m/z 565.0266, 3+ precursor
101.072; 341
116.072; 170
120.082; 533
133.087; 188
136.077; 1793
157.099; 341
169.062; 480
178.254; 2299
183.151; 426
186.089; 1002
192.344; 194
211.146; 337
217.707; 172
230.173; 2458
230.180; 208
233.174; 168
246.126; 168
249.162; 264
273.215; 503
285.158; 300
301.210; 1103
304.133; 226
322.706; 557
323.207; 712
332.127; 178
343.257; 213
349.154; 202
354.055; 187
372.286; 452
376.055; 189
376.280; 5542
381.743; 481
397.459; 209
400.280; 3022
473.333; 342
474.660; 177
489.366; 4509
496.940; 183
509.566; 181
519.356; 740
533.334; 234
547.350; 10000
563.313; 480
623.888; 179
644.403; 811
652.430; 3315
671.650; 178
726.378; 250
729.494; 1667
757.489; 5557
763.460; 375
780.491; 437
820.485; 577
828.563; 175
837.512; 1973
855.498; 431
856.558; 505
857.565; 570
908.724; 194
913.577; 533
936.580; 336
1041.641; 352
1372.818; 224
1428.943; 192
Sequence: (tmt)-AVFPLVGQYLK(tmt)
Match probability: 99%
Modified residues: a TMT 6/10/11-plex tag on the N-terminus and a TMT 6/10/11-plex tag on K11 | Chemical formula: C77[13C]8H135N15[15N]2O18 | Calculated monoisotopic mass: 1692.0380 Da | Precursor error: +11.8 ppm | Explained intensity: 82% | Cleavages seen: 10 of 10 | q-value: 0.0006 | Protein: Carboxynorspermidine decarboxylase (Dhaf_1556, B8FP81) | Position in protein: 47-57 | Order not shown by the fragments: none
Identified fragments: 547.350 -> b3 | 757.489 -> b5 | 376.280 -> y1 | 489.366 -> y2 | 652.430 -> y3 | 400.280 -> b2 | 230.173 -> intact tag | 837.512 -> y5 | 136.077 -> Imm-Y | 729.494 -> a5 | 301.210 -> b1 | 186.089 -> GQ internal | 644.403 -> b4 | 519.356 -> a3 | 820.485 -> y5-NH3 | 120.082 -> Imm-F | 913.577 -> b7 | 856.558 -> b6 | 273.215 -> a1 | 372.286 -> a2 | 780.491 -> y4 | 183.151 -> PL-CO internal | 763.460 -> y4-NH3 | 1041.641 -> b8 | 157.099 -> VG internal | 101.072 -> Imm-Q | 211.146 -> PL internal | 936.580 -> y6 | 285.158 -> VGQ internal | 349.154 -> GQY internal | 828.563 -> a6

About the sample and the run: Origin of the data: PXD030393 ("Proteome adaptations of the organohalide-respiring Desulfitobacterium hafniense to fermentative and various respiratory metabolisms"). The origin of the sample is Desulfitobacterium hafniense DCB-2. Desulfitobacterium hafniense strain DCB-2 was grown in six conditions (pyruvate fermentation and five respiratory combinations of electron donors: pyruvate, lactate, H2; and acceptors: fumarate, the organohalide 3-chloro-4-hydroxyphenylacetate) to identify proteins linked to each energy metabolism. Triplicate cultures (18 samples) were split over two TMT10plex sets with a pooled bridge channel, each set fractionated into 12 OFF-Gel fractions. Sample conditions: strain: DCB-2; material: cells; extract: OFF-Gel peptide fraction; fraction: 12. Enzymatic digestion was performed using trypsin. The instrument was Orbitrap Fusion Lumos, and the fragmentation method was HCD.